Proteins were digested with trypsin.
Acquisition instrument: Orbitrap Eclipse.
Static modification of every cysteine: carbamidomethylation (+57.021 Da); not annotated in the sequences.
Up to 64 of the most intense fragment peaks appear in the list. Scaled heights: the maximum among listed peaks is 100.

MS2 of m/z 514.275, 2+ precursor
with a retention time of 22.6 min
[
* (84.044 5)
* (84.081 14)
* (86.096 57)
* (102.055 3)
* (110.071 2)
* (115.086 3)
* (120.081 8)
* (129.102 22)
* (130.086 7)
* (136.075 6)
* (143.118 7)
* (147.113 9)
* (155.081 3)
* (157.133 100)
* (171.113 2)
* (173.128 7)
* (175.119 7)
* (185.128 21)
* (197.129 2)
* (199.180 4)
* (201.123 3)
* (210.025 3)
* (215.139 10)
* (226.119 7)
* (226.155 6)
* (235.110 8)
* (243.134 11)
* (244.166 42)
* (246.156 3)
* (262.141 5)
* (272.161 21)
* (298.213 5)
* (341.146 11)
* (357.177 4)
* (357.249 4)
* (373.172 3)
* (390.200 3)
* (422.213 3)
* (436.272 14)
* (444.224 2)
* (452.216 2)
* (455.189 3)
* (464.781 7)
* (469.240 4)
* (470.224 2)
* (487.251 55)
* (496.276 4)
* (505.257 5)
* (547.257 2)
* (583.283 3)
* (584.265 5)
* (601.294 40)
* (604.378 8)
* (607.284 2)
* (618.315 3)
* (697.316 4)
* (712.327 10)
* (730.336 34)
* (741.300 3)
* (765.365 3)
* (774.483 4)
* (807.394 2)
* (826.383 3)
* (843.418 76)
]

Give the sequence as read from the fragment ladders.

A neutral mass of 1026.535 Da follows from the precursor at m/z 514.275 with charge 2+.

y ions, from the C-terminus, starting at water plus a proton (19.018):
y1 147.113: +128.095 = K
y2 262.141: +115.028 = D
y3 390.200: +128.059 = Q
y4 487.251: +97.051 = P
y5 601.294: +114.043 = N
y6 730.336: +129.042 = E
y7 843.418: +113.082 = L/I
Last y ion to MH+: 184.12 = maybe A + L/I; order not shown

From a start of one proton (1.007), the b ions read from the N-terminal end:
b2 185.128: +184.121 = maybe A + L/I; order not shown
b3 298.213: +113.085 = L/I

That gives {184.121}LENPQDK; these steps do not settle the rest. L is written for L/I.

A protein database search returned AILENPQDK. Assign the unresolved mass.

184.121: AI, 184.121 by calculation
The whole peptide comes to 1026.535 Da, against 1026.535 measured.

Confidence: confident
What each peak is: y1 at 147.113, y2 at 262.141, y3 at 390.200, y4 at 487.251, y5 at 601.294, y6 at 730.336, y7 at 843.418, y7++ at 422.213, b2 at 185.128, b3 at 298.213, y1-H2O at 129.102, y1-NH3 at 130.086, y3-NH3 at 373.172, y4-H2O at 469.240, y4-NH3 at 470.224, y5-H2O at 583.283, y5-NH3 at 584.265, y6-H2O at 712.327, a2 at 157.133, int. LE-CO at 215.139, int. PQ at 226.119, int. LE at 243.134, int. ENP at 341.146, int. LEN at 357.177, int. NPQD at 455.189, immonium E-H2O at 84.044, immonium K-NH3 at 84.081, immonium L/I at 86.096, immonium E at 102.055